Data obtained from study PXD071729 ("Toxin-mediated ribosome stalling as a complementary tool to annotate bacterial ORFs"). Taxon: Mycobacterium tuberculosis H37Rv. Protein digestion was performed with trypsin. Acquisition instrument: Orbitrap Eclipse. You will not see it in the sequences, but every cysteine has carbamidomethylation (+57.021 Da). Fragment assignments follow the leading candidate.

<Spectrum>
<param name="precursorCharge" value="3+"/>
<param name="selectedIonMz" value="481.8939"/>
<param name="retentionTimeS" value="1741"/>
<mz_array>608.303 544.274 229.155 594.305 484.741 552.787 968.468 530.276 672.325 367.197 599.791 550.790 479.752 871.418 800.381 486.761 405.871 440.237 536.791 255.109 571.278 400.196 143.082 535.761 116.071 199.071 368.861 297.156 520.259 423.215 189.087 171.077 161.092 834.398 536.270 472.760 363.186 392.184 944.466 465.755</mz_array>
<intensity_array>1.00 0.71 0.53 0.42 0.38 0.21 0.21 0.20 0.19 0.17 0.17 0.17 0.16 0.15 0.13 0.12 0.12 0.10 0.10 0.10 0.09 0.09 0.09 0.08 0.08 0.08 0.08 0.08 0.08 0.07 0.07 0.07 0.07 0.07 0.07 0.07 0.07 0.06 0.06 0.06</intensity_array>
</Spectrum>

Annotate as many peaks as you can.
440.237 → y(4)
571.278 → y(5)
672.325 → y(6)
800.381 → y(7)
871.418 → y(8)
968.468 → y(9)
484.741 → y(9) 2+
520.259 → y(10) 2+
189.087 → b(2)
392.184 → y(7)-NH3 2+
171.077 → b(2)-H2O
161.092 → a(2)
297.156 → internal-PAQ

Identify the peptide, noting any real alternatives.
{"STDTAPAQTMHAGR": 0.99}

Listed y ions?
y4, y5, y6, y7, y8, y9 and y10.

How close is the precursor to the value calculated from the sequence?
Computed m/z 481.8930, giving +1.8 ppm error.

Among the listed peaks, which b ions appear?
b2.